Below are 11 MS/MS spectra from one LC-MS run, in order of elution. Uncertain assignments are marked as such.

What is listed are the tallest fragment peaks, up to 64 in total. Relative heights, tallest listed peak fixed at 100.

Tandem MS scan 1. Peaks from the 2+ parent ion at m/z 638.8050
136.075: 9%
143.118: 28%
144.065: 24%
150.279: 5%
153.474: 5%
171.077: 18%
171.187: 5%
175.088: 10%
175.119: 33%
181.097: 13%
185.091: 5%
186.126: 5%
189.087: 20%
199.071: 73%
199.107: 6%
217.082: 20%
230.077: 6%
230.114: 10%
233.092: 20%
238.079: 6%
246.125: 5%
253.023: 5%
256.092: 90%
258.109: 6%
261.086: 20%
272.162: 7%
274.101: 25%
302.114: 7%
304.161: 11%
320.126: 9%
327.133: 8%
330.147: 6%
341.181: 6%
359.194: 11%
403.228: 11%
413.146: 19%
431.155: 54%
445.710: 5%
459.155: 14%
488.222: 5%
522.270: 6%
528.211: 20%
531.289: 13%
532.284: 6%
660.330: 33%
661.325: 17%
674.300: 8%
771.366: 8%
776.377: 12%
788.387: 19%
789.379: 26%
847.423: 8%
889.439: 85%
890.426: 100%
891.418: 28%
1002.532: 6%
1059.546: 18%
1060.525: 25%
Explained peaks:
175.119  y1
304.161  y2
403.228  y3
531.289  y4
660.330  y5
789.379  y6
890.426  y7
445.710  y7^2
1060.525  y9
217.082  b2
274.101  b3
771.366  y6-H2O
199.071  b2-H2O
256.092  b3-H2O
189.087  a2
230.114  EQ-CO internal
258.109  EQ internal
272.162  TGI internal
Suggested sequence: DTGITQ(+0.98)EQVER, 85%
Modifications: deamidation on Q6 | Matched intensity: 48% | Backbone bonds with an ion: 9 of 10 | Taxon: Cupriavidus metallidurans

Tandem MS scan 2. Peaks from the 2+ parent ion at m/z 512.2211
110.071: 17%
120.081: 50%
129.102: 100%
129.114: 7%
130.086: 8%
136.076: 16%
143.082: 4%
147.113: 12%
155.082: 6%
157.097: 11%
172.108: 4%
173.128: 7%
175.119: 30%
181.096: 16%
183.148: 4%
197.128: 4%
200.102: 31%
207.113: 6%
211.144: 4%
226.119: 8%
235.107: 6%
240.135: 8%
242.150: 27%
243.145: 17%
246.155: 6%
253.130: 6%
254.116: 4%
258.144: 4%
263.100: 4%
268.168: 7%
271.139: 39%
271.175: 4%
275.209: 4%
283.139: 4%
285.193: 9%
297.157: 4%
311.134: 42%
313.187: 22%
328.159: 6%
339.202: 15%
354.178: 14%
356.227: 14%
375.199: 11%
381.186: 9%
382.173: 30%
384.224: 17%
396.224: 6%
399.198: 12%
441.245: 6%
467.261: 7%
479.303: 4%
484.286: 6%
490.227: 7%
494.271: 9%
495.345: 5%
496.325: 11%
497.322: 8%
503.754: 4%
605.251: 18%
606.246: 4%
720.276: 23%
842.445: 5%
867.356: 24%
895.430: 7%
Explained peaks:
175.119  y1
246.155  y2
375.199  y3
490.227  y4
605.251  y5
720.276  y6
867.356  y7
157.097  b2
129.102  a2
120.081  imm F
129.114  imm R
Suggested sequence: GVFDDDEAR, 99%
Modifications: none | Matched intensity: 34% | Backbone bonds with an ion: 7 of 8 | Taxon: Cupriavidus metallidurans

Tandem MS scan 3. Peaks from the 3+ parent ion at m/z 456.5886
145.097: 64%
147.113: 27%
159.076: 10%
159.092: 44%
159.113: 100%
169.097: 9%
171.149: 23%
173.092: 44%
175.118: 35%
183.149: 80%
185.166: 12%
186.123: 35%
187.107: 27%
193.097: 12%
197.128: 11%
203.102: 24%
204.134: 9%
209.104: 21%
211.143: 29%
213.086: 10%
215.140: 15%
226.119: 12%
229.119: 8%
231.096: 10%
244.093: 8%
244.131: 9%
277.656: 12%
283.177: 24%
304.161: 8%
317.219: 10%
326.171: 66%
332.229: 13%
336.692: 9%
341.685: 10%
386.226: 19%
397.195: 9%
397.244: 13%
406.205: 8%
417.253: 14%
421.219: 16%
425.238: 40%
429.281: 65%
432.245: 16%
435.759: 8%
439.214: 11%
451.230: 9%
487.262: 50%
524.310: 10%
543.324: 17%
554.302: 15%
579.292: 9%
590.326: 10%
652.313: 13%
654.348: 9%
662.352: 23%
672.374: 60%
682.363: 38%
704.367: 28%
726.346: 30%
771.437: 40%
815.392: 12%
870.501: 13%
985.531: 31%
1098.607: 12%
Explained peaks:
204.134  y1
332.229  y2
429.281  y3
543.324  y4
672.374  y5
336.692  y5^2
771.437  y6
386.226  y6^2
870.501  y7
435.759  y7^2
985.531  y8
1098.607  y9
173.092  b2
186.123  y1-H2O
187.107  y1-NH3
654.348  y5-H2O
145.097  a2
326.171  PLD internal
425.238  PLDV internal
524.310  PLDVV internal
Suggested sequence: ATPLDVVENPKK(+57.02), 55%; or ATPLDVVENPK(+57.02)K, 20%
Too few site-determining ions to place the modification firmly.

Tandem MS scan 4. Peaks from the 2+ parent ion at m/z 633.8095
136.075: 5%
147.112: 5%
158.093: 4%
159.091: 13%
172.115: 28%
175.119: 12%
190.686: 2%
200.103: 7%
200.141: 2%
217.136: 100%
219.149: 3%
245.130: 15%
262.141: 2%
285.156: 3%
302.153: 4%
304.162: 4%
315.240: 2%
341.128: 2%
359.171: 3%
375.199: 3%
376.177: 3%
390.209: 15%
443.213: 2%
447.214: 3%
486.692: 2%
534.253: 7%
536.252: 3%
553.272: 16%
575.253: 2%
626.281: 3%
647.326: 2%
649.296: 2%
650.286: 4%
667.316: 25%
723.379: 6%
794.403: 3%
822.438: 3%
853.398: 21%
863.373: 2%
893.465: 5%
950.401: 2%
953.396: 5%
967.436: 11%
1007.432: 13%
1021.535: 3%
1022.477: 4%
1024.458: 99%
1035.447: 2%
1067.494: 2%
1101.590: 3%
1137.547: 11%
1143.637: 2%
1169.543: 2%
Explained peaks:
147.112  y1
262.141  y2
376.177  y3
447.214  y4
534.253  y5
647.326  y6
794.403  y7
1022.477  y9
1169.543  y10
245.130  b2
359.171  b3
217.136  a2
375.199  NFI internal
Suggested sequence: PFNNFISANDK, 99%
Modifications: none | Matched intensity: 30% | Backbone bonds with an ion: 10 of 10 | Taxon: Cupriavidus metallidurans

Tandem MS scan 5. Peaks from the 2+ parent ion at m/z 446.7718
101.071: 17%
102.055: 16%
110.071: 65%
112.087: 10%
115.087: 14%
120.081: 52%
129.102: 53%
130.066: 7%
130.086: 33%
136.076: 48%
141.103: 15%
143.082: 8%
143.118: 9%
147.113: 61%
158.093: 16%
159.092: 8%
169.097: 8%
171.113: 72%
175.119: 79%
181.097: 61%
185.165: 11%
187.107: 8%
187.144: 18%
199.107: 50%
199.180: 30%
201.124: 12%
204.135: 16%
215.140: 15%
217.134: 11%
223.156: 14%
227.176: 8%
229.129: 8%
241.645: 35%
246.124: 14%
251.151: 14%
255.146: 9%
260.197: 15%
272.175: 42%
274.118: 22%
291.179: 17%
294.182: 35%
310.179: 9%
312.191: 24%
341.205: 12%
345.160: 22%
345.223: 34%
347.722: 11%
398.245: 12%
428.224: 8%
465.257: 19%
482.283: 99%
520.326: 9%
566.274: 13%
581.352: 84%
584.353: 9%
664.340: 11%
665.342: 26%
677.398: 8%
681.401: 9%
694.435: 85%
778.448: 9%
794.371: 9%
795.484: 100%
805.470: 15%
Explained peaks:
175.119  y1
345.223  y3
482.283  y4
241.645  y4^2
581.352  y5
291.179  y5^2
694.435  y6
347.722  y6^2
795.484  y7
398.245  y7^2
199.107  b2
312.191  b3
158.093  y1-NH3
465.257  y4-NH3
181.097  b2-H2O
294.182  b3-H2O
171.113  a2
187.144  TL-CO internal
215.140  TL internal
110.071  imm H
112.087  imm R-NH3
Suggested sequence: PTLVHGIR, 99%
Modifications: none | Matched intensity: 56% | Backbone bonds with an ion: 6 of 7 | Taxon: Cupriavidus metallidurans

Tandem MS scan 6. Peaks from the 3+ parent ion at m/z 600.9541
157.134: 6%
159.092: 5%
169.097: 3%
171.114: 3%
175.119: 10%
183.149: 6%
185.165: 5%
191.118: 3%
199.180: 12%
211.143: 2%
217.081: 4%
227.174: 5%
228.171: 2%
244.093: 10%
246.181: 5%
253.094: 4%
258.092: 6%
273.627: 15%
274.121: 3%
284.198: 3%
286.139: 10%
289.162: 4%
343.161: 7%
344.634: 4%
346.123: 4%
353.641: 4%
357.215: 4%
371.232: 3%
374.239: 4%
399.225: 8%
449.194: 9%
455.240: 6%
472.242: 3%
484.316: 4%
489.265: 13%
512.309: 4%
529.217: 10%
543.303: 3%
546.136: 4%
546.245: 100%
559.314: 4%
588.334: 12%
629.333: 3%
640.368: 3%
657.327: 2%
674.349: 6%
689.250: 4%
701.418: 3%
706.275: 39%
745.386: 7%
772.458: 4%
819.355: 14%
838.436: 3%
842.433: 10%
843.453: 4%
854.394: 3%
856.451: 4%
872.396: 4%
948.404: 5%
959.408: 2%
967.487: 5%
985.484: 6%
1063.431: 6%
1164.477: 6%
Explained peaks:
175.119  y1
559.314  y5
674.349  y6
745.386  y7
842.433  y8
472.242  y9^2
959.408  b8
657.327  y6-NH3
159.092  imm W
Suggested sequence: WLGHFGC(+57.02)TPADIEAAR, 80%

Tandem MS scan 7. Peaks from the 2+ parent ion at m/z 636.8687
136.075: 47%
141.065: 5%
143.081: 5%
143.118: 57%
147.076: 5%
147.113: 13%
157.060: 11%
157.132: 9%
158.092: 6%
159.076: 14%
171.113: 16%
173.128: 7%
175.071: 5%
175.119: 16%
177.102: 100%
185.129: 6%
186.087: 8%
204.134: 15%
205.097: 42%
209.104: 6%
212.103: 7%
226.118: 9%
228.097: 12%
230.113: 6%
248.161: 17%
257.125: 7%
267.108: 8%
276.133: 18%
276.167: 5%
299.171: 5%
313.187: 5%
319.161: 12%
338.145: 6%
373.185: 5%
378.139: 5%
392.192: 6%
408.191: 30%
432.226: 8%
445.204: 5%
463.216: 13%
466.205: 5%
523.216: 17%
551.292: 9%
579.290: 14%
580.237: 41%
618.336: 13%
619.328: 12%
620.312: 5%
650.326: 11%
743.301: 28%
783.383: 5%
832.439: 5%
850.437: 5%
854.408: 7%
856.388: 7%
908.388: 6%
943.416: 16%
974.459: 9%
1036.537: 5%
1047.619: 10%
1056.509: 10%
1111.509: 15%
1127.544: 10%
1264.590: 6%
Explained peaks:
175.119  y1
276.167  y2
1047.619  y9
226.118  b2
373.185  b3
158.092  y1-NH3
Suggested sequence: PQFITPTLVTR, 30%

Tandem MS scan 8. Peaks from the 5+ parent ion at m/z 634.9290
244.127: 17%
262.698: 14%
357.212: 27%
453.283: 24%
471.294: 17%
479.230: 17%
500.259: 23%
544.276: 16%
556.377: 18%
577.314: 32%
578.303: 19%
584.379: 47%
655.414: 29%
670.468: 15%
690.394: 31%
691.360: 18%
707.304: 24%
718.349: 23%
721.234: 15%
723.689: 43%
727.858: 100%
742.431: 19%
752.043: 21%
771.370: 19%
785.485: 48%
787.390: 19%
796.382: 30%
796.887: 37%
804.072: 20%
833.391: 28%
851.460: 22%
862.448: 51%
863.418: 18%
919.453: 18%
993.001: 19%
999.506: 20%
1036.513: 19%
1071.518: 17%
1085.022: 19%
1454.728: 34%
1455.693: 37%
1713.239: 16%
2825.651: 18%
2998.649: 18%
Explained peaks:
577.314  y5
690.394  y6
862.448  y8
999.506  y9
500.259  y9^2
1454.728  y14
727.858  y14^2
796.382  y15^2
919.453  y17^2
993.001  y18^2
1036.513  y19^2
1085.022  y20^2
723.689  y20^3
471.294  b5
584.379  b6
655.414  b7
742.431  b8
787.390  y15-H2O^2
453.283  b5-H2O
357.212  AATL internal
479.230  PSFF internal
796.887  y15^2 iso1
Suggested sequence: KVAATLASTGTPSFFVHPAEASHGDLGMITR picked at isotope +1, 90%
Modifications: none | Matched intensity: 60% | Backbone bonds with an ion: 14 of 30 | Taxon: Cupriavidus metallidurans

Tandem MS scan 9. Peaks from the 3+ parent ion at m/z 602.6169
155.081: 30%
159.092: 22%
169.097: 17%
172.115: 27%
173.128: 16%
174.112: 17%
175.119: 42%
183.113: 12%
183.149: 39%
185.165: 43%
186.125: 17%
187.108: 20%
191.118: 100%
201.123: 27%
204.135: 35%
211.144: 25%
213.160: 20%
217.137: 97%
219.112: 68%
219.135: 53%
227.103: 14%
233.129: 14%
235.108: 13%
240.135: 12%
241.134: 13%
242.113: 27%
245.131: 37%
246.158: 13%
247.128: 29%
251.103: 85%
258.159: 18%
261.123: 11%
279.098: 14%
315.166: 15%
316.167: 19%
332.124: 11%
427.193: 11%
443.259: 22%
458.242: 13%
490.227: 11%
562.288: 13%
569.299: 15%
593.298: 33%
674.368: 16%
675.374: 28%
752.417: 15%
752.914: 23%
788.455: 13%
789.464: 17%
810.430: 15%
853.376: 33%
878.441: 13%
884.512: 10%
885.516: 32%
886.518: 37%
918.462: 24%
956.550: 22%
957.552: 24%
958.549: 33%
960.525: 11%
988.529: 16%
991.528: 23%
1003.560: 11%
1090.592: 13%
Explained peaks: -
Suggested sequence: unknown

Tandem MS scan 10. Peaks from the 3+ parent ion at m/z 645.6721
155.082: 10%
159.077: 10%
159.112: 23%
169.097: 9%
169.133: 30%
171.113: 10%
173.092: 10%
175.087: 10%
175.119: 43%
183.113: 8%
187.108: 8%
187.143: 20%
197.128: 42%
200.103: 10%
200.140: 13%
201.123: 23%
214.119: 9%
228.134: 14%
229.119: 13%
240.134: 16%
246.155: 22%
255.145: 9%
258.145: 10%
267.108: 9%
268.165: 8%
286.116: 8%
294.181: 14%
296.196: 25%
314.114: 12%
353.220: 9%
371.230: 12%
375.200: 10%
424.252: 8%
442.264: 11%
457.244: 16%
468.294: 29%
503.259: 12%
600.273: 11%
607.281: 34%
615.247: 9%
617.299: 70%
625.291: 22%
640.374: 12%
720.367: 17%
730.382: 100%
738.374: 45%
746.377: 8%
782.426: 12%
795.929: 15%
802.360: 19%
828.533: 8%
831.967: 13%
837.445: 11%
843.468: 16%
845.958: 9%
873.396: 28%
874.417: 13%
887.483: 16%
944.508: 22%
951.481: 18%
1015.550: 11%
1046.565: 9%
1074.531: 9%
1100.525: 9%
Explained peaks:
175.119  y1
246.155  y2
375.200  y3
503.259  y4
617.299  y5
730.382  y6
843.468  y7
944.508  y8
1015.550  y9
258.145  b2
371.230  b3
442.264  b4
600.273  y5-NH3
738.374  y12-H2O^2
240.134  b2-H2O
353.220  b3-H2O
424.252  b4-H2O
1074.531  b9-H2O
Suggested sequence: EKLAW(+15.99)EFATILNQEAR, 70%

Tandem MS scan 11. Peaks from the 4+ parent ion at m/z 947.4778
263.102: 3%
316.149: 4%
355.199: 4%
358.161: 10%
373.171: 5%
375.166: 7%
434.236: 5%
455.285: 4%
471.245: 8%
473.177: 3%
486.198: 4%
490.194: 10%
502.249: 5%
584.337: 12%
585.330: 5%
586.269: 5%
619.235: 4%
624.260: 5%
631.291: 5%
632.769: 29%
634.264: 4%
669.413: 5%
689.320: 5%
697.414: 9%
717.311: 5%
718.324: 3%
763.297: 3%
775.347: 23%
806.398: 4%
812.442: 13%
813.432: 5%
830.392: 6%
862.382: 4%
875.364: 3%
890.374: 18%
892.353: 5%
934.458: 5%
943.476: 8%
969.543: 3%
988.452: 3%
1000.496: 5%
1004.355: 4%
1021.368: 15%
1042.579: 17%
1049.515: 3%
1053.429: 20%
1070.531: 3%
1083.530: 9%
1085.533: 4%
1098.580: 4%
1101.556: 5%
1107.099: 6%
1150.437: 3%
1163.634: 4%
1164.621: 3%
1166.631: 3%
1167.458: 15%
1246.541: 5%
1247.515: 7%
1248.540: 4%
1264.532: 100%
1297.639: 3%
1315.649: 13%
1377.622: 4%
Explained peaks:
434.236  y4
806.398  y8
934.458  y9
1042.579  y19^2
1107.099  y20^2
1163.634  y21^2
1098.580  y20-NH3^2
Suggested sequence: GN(+0.98)GGDGEAIQSIASSDIEPFLIRPLVVDQGTVDTSAR picked at isotope +1, 55%

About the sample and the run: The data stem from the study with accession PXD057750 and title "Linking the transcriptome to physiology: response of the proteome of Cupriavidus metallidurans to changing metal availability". Organism: Cupriavidus metallidurans CH34. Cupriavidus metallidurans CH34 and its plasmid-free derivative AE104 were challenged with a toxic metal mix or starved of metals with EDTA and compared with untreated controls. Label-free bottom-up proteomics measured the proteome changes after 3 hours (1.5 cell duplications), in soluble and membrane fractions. Ultrasonication, ultracentrifugation into soluble and membrane fractions, SP3 digestion with trypsin/Lys-C, C18 cleanup; 180 min nanoLC gradient, Orbitrap Exploris 480 with FAIMS, label-free. Sample details: medium: Tris-buffered mineral salt medium with sodium gluconate. The protease used was trypsin. Fragmentation by HCD; spectra measured on Orbitrap Exploris 480.